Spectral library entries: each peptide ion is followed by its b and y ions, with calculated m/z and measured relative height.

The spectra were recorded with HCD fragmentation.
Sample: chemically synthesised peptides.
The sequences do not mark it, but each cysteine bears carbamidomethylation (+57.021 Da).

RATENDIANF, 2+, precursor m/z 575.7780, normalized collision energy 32
166.0863 17 (y1),
280.1292 9 (y2),
329.1932 2 (b3),
344.1565 6 (b6 2+),
351.1663 2 (y3),
458.2358 4 (b4),
572.2787 5 (b5),
687.3057 100 (b6),
800.3897 25 (b7),
871.4268 31 (b8),
985.4697 12 (b9)

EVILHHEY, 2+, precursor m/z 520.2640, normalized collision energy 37
182.0812 13 (y1),
229.1183 40 (b2),
311.1237 3 (y2),
342.2024 12 (b3),
349.6665 8 (y5 2+),
406.2085 6 (y6 2+),
429.7271 4 (b7 2+),
448.1827 100 (y3),
455.2864 1 (b4),
455.7427 2 (y7 2+),
585.2416 48 (y4),
592.3453 3 (b5),
698.3256 24 (y5),
729.4042 2 (b6),
811.4097 21 (y6),
858.4468 2 (b7),
910.4781 1 (y7)

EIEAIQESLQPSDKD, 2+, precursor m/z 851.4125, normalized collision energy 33
134.0448 2 (y1),
243.1339 16 (b2),
262.1397 11 (y2),
372.1765 19 (b3),
377.1667 6 (y3),
443.2137 24 (b4),
464.1987 7 (y4),
556.2977 5 (b5),
561.2515 100 (y5),
689.3101 4 (y6),
802.3941 4 (y7),
813.3989 2 (b7),
889.4261 10 (y8),
900.4309 2 (b8),
1018.4688 12 (y9),
1146.5273 14 (y10),
1259.6113 7 (y11),
1330.6486 5 (y12),
1459.6910 3 (y13)

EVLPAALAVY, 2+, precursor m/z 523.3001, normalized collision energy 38
182.0812 100 (y1),
229.1183 28 (b2),
281.1496 23 (y2),
342.2024 8 (b3),
439.2551 5 (b4),
510.2922 7 (b5),
581.3293 55 (b6),
694.4134 20 (b7),
765.4505 10 (b8)

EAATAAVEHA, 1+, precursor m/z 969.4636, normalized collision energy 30
227.1139 100 (y2),
272.1241 11 (b3),
356.1565 61 (y3),
373.1718 8 (b4),
444.2089 25 (b5),
455.2249 42 (y4),
515.2460 46 (b6),
526.2620 28 (y5),
597.2991 18 (y6),
614.3144 26 (b7),
698.3468 12 (y7),
743.3570 15 (b8),
769.3839 9 (y8),
880.4159 24 (b9)

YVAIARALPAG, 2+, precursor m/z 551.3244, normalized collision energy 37
244.1292 32 (y3),
263.1390 28 (b2),
334.1761 10 (b3),
357.2133 2 (y4),
584.3515 3 (y6),
655.3886 19 (y7),
674.3984 6 (b6),
745.4355 10 (b7),
768.4727 18 (y8),
839.5098 100 (y9),
858.5196 15 (b8),
938.5782 7 (y10)

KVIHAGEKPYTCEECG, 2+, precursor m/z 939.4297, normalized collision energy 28
236.0699 26 (y2),
341.2547 20 (b3),
365.1125 8 (y3),
478.3136 38 (b4),
549.3508 36 (b5),
654.1858 13 (y5),
692.8557 14 (b12 2+),
735.4148 24 (b7),
755.2335 14 (y6),
757.3770 37 (b13 2+),
769.3060 28 (y13 2+),
821.8983 100 (b14 2+),
825.8480 38 (y14 2+),
863.5098 56 (b8),
875.3822 11 (y15 2+),
901.9136 77 (b15 2+),
1015.3495 67 (y8),
1123.6259 20 (b10),
1143.4446 15 (y9),
1224.6736 12 (b11),
1329.5085 18 (y11),
1400.5457 16 (y12)

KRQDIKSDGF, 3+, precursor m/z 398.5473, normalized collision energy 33
143.1053 1 (b2 2+),
166.0863 100 (y1),
223.1077 18 (y2),
264.6481 14 (b4 2+),
285.2033 5 (b2),
321.1901 4 (b5 2+),
385.2376 11 (b6 2+),
413.2619 3 (b3),
428.7536 13 (b7 2+),
486.2671 7 (b8 2+),
514.7778 17 (b9 2+),
528.2889 64 (b4),
533.2698 11 (y9 2+),
553.2617 13 (y5),
641.3729 47 (b5),
666.3457 2 (y6),
769.4679 8 (b6)

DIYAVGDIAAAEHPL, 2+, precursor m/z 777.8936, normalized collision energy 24
229.1183 22 (b2),
229.1547 11 (y2),
366.2136 16 (y3),
392.1816 50 (b3),
463.2187 91 (b4),
495.2562 7 (y4),
546.7878 5 (y11 2+),
562.2871 29 (b5),
566.2933 21 (y5),
582.3064 3 (y12 2+),
619.3086 8 (b6),
637.3304 22 (y6),
663.8381 18 (y13 2+),
708.3675 30 (y7),
734.3356 8 (b7),
821.4516 10 (y8),
847.4196 7 (b8),
918.4567 6 (b9),
936.4785 14 (y9),
989.4938 3 (b10),
993.5000 100 (y10),
1060.5310 2 (b11),
1092.5684 34 (y11),
1163.6055 19 (y12),
1326.6688 8 (y13)

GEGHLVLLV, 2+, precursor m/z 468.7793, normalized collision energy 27
118.0863 41 (y1),
187.0713 1 (b2),
231.1703 26 (y2),
344.2544 1 (y3),
353.6978 8 (b7 2+),
381.1517 2 (b4),
410.2398 6 (b8 2+),
494.2358 7 (b5),
593.3042 24 (b6),
706.3882 100 (b7),
819.4723 49 (b8)